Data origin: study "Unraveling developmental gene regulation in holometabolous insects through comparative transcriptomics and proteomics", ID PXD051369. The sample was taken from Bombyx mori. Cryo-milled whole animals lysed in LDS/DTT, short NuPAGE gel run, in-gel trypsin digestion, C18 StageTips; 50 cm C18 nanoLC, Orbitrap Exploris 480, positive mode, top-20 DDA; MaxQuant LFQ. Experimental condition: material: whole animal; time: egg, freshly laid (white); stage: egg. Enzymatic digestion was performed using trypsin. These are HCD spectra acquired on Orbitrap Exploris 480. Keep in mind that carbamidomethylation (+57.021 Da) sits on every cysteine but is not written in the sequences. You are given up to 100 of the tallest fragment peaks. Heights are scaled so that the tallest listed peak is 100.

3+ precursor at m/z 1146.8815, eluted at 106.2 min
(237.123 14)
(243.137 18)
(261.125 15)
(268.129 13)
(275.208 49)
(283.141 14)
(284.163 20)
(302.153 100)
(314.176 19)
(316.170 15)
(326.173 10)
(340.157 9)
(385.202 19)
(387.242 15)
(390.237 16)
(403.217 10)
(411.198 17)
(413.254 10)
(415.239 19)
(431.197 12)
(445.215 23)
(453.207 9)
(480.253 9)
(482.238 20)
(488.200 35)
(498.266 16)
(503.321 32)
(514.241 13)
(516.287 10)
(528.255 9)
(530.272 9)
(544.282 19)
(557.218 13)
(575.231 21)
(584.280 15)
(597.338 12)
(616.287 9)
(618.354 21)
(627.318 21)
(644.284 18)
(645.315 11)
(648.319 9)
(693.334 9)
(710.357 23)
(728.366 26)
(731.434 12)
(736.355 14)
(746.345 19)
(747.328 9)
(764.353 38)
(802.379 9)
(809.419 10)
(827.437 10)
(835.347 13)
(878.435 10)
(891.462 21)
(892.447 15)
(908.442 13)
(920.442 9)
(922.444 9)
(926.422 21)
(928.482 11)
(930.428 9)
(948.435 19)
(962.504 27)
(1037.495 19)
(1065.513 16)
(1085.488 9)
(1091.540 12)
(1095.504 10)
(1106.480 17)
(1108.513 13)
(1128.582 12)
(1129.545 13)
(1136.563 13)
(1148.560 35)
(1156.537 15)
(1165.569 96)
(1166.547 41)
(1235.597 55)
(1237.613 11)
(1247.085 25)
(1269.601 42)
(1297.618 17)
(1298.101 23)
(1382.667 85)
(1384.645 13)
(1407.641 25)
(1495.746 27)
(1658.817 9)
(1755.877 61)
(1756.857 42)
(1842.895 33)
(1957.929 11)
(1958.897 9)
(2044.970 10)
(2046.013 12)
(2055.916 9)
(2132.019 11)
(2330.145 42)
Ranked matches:
1. VMALETTVTYPTSSDSPYIFSGEACLDLDKK (very high, 99%)
Mods: only the fixed ones | Calculated mass: 3437.6258 Da | Precursor error: -0.9 ppm | Bond coverage: 24 of 30 | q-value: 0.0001 | Precursor neutral mass: 3437.623 Da | Residues whose order the peaks leave open: V1-A3, T6-V8, P11-T12
Annotation: internal LE = 243.137, internal YP = 261.125, y2 = 275.208, b3 = 302.153, internal MAL = 316.170, a4 = 387.242, y3 = 390.237, internal TTVT = 403.217, b4 = 415.239, internal MALE = 445.215, internal PTSSD = 488.200, y4 = 503.321, a5 = 516.287, b5 = 544.282, internal PTSSDS = 575.231, y5 = 618.354, b6-H2O = 627.318, b7-H2O = 728.366, y6 = 731.434, b8-H2O = 827.437, y15++ = 878.435, y7 = 891.462, b9-H2O = 928.482, y8 = 962.504, y9 = 1091.540, y20-NH3++ = 1108.513, y10 = 1148.560, y21-H2O++ = 1156.537, y21++ = 1165.569, y11 = 1235.597, y22++ = 1247.085, y23++ = 1297.618, y12 = 1382.667, y13 = 1495.746, y14 = 1658.817, y15 = 1755.877, y16 = 1842.895, y17 = 1957.929, y18 = 2044.970, y19 = 2132.019